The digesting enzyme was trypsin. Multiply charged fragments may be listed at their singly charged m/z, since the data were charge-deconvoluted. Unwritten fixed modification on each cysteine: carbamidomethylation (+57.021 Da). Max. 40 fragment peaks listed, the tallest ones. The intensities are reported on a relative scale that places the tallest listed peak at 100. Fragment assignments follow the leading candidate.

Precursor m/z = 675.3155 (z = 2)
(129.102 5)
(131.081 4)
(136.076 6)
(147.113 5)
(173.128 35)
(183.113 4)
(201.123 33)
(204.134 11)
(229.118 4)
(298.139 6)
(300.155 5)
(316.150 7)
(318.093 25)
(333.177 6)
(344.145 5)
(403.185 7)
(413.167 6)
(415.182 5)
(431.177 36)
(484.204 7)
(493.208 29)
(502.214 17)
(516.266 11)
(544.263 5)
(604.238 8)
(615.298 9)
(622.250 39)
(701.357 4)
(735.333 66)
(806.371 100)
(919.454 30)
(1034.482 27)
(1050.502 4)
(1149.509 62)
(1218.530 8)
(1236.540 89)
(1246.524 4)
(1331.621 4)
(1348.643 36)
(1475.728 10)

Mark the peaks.
* 147.113 = y1
* 204.134 = y2
* 333.177 = y3
* 493.208 = y4
* 622.250 = y5
* 735.333 = y6
* 806.371 = y7
* 919.454 = y8
* 1034.482 = y9
* 1149.509 = y10
* 1236.540 = y11
* 201.123 = b2
* 316.150 = b3
* 431.177 = b4
* 544.263 = b5
* 615.298 = b6
* 129.102 = y1-H2O
* 604.238 = y5-H2O
* 1218.530 = y11-H2O
* 183.113 = b2-H2O
* 298.139 = b3-H2O
* 413.167 = b4-H2O
* 173.128 = a2
* 403.185 = a4
* 516.266 = a5
* 229.118 = int(DL)
* 300.155 = int(DLA)
* 318.093 = int(SDD)
* 344.145 = int(DDL)
* 415.182 = int(DDLA)

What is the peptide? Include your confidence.
  ISDDLALECEGK, probability 0.99

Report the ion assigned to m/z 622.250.
For m/z 622.250, the assignment is y5: the last 5 residues (ECEGK), charge 1+.

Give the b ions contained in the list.
b2, b3, b4, b5 and b6.

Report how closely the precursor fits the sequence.
Theory gives m/z 675.3163; the error is then -1.2 ppm.